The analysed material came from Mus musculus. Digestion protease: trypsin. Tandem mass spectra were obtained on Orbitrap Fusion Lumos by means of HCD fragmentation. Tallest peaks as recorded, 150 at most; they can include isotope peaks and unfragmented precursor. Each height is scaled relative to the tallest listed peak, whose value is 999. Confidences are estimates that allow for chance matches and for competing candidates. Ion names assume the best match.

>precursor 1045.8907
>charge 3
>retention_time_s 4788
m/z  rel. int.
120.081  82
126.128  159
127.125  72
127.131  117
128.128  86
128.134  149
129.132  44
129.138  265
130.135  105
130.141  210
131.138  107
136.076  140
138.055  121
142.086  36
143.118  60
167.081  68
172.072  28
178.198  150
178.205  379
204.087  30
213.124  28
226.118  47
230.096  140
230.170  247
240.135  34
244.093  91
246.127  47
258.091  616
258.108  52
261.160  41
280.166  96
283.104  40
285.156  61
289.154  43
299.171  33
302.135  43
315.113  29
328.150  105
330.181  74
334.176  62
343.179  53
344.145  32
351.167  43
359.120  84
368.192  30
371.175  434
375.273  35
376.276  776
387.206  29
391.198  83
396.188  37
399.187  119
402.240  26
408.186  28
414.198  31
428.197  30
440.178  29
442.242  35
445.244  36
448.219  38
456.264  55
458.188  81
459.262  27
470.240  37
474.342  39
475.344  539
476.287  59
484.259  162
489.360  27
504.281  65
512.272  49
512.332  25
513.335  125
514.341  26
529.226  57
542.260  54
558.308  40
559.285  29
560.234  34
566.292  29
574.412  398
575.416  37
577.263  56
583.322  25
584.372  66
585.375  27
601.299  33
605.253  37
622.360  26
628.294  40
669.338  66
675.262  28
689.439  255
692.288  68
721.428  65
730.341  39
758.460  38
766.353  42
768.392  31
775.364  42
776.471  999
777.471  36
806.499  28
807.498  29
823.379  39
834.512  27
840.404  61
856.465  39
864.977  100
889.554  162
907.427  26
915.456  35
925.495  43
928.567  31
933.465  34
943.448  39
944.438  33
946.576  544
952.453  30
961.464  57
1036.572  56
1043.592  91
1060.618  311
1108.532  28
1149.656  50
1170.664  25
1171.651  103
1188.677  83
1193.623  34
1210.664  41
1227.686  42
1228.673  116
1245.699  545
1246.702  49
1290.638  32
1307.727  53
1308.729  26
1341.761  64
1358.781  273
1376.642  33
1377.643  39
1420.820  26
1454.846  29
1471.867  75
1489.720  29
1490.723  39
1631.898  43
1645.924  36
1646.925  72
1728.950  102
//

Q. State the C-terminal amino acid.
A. Lysine [K].

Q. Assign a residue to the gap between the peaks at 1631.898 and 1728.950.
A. The observed gap, 97.052, agrees with the residue mass of proline (P), 97.053.

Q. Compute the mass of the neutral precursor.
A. 3134.650 Da, found by subtracting 1.00728 from the m/z and multiplying the difference by 3.

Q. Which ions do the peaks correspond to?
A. 376.276 [y1+], 475.344 [y2+], 574.412 [y3+], 689.439 [y4+], 776.471 [y5+], 889.554 [y6+], 946.576 [y7+], 1060.618 [y8+], 1188.677 [y9+], 1245.699 [y10+], 1358.781 [y11+], 1471.867 [y12+], 1631.898 [y13+], 1728.950 [y14+], 864.977 [y14++], 334.176 [b3+], 391.198 [b4+], 504.281 [b5+], 961.464 [b9+], 1108.532 [b10+], 758.460 [y5-H2O+], 928.567 [y7-H2O+], 1043.592 [y8-NH3+], 1170.664 [y9-H2O+], 1171.651 [y9-NH3+], 1227.686 [y10-H2O+], 1228.673 [y10-NH3+], 1341.761 [y11-NH3+], 1454.846 [y12-NH3+], 856.465 [y14-NH3++], 601.299 [b6-NH3+], 730.341 [b7-NH3+], 943.448 [b9-H2O+], 944.438 [b9-NH3+], 1290.638 [b12-H2O+], 143.118 [a2+], 476.287 [a5+], 933.465 [a9+], 172.072 [internal NG], 230.096 [internal PC(cam)-CO], 244.093 [internal NE], 258.091 [internal PC(cam)], 261.160 [internal FL], 285.156 [internal GIN], 299.171 [internal LGQ], 302.135 [internal SDV], 344.145 [internal EDV], 359.120 [internal NED], 371.175 [internal PC(cam)I], 387.206 [internal C(cam)IL], 414.198 [internal GINE], 448.219 [internal YGIN], 458.188 [internal NEDV], 470.240 [internal VPC(cam)I], 484.259 [internal PC(cam)IL], 669.338 [internal PC(cam)ILGQ], 120.081 [Imm-F], 136.076 [Imm-Y], 230.170 [tag ion], 126.128 [reporter], 127.125 [reporter], 127.131 [reporter], 128.128 [reporter], 128.134 [reporter], 129.132 [reporter], 129.138 [reporter], 130.135 [reporter], 130.141 [reporter], 131.138 [reporter], 575.416 [y3+ M+1], 777.471 [y5+ M+1], 1246.702 [y10+ M+1]

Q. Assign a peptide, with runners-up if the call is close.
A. GLYGINEDVFLSVPC(cam)ILGQNGISDVVK(tmt), 99%

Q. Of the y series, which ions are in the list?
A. y1, y2, y3, y4, y5, y6, y7, y8, y9, y10, y11, y12, y13 and y14.

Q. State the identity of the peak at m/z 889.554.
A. m/z 889.554 is y6+: the last 6 residues (ISDVVK), charge 1+.